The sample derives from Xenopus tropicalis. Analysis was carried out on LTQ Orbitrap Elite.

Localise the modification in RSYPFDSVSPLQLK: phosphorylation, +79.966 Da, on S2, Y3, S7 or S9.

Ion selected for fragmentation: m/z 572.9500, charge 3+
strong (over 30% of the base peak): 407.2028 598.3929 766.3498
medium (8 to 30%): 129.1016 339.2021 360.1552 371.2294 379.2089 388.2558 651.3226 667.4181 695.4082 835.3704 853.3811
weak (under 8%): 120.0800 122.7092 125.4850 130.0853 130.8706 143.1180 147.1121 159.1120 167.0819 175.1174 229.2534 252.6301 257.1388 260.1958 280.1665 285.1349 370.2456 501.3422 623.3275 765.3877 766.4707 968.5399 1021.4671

Site assignment: S9 (RSYPFDSVS[Phospho]PLQLK). S9 accounts for y6 at 765.3877 and b7 at 853.3811, which S7 cannot do. b3 at 407.2028, b5 at 651.3226 and b6 at 766.3498 can be explained by S9 but not by Y3. S9, not S2, is consistent with b3 at 407.2028, b5 at 651.3226 and b6 at 766.3498.

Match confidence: 0.99
Fragment ions: imm(F) at 120.0800; y1-H2O at 129.1016; y1-NH3 at 130.0853; y1 at 147.1121; b4++ at 252.6301; y2 at 260.1958; internal PLQ at 339.2021; internal PFD at 360.1552; y3-H2O at 370.2456; y3-NH3 at 371.2294; a3 at 379.2089; y3 at 388.2558; b3 at 407.2028; y4 at 501.3422; y5 at 598.3929; a5 at 623.3275; b5 at 651.3226; y6-H3PO4 at 667.4181; y6 at 765.3877; b6 at 766.3498; b7-H2O at 835.3704; b7 at 853.3811; y9-H3PO4 at 968.5399; b9-H3PO4 at 1021.4671